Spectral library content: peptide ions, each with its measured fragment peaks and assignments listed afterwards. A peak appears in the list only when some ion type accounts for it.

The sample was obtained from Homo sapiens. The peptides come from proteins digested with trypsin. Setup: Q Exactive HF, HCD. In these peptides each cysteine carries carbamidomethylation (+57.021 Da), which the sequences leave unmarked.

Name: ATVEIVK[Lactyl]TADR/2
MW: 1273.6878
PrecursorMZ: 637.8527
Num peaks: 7
254.149 575 b3-H2O
330.166 349 internal-TVE
462.230 404 y4
662.345 668 y5
761.412 999 y6
874.495 800 y7
1003.533 926 y8
Confidence: high